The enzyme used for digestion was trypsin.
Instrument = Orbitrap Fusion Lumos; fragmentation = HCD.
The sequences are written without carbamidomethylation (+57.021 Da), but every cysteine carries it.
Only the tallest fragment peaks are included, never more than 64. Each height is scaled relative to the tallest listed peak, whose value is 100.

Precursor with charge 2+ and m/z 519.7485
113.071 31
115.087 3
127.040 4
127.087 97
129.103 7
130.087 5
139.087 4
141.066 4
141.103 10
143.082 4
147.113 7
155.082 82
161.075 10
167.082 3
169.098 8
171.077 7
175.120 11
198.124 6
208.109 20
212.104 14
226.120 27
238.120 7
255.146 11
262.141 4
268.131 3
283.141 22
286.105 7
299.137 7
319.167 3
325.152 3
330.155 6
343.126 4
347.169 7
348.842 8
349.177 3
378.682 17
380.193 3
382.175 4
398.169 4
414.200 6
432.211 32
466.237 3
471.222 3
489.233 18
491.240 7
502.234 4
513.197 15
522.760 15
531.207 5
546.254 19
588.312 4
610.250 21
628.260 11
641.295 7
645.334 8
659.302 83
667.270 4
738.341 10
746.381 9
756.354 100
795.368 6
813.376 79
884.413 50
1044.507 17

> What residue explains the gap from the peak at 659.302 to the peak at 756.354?
A residue mass of 97.053, that of proline (P), matches the observed gap of 97.052.

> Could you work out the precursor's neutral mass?
The value is 1037.482 Da, the product of (m/z − 1.00728) and 2.

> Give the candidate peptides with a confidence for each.
GPAGPP[+15.9949]GGP[+15.9949]GDK, 0.90

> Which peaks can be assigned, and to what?
ion	m/z
a2+	127.087
y1-H2O+	129.103
y1-NH3+	130.087
int PA-CO	141.103
int P[+15.9949]G-CO	143.082
y1+	147.113
b2+	155.082
int PA	169.098
int P[+15.9949]G	171.077
a3+	198.124
b3-H2O+	208.109
b3+	226.120
a4+	255.146
y2+	262.141
int GPP[+15.9949]	268.131
b4+	283.141
int P[+15.9949]GD	286.105
y3+	319.167
int GPP[+15.9949]G	325.152
y7++	330.155
int GP[+15.9949]GD	343.126
y8++	378.682
b5+	380.193
int P[+15.9949]GGP[+15.9949]G	398.169
y4-H2O+	414.200
y4+	432.211
y5-H2O+	471.222
y5+	489.233
y11++	491.240
int P[+15.9949]GGP[+15.9949]GD	513.197
y6+	546.254
y7-H2O+	641.295
y7+	659.302
y8-H2O+	738.341
y8+	756.354
y9-H2O+	795.368
y9+	813.376
y10+	884.413